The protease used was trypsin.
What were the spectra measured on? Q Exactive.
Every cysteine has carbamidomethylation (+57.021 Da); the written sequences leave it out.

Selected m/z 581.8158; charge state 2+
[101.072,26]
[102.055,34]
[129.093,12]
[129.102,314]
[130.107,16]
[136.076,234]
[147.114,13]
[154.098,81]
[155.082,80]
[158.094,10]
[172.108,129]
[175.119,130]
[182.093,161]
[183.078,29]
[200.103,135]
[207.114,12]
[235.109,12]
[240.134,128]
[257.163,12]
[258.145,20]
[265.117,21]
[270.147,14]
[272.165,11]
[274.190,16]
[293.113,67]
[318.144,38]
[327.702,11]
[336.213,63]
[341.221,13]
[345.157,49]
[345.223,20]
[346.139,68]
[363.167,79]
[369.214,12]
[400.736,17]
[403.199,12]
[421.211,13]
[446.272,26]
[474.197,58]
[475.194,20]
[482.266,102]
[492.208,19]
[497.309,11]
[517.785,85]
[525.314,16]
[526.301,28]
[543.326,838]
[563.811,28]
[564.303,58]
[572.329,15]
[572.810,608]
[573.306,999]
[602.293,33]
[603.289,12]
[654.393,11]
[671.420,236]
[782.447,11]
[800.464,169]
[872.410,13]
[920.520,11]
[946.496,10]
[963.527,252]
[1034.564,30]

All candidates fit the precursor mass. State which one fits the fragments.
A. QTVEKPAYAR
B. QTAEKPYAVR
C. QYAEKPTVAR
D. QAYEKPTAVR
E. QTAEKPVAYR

Candidate D. In terms of matched b and y ions, the counts are 3 for A, 5 for B, 13 for C, 17 for D and 3 for E.

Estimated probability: 0.99
Ions assigned:
- 573.306: p-NH3++
- 543.326: y5
- 572.810: p-H2O++
- 963.527: y8
- 671.420: y6
- 136.076: imm. Y
- 800.464: y7
- 182.093: b2-H2O
- 200.103: b2
- 175.119: y1
- 172.108: a2
- 240.134: internal-EK-H2O
- 482.266: y8++
- 517.785: y9++
- 363.167: b3
- 346.139: b3-NH3
- 293.113: internal-YE
- 336.213: y6++
- 474.197: b4-H2O
- 345.157: b3-H2O
- 102.055: imm. E
- 602.293: b5-H2O
- 1034.564: y9
- 183.078: b2-NH3
- 526.301: y5-NH3
- 446.272: y4
- 101.072: a1
- 265.117: internal-YE-CO
- 345.223: y3
- 258.145: internal-EK
- 492.208: b4
- 400.736: y7++
- 525.314: y5-H2O
- 274.190: y2
- 270.147: internal-PTA
- 872.410: b8-NH3
- 421.211: internal-YEK
- 235.109: internal-AY
- 369.214: internal-PTAV
- 257.163: y2-NH3
- 403.199: internal-YEK-H2O
- 207.114: internal-AY-CO
- 654.393: y6-NH3
- 782.447: y7-H2O
- 327.702: y6-NH3++
- 272.165: y5++
- 158.094: y1-NH3
- 946.496: y8-NH3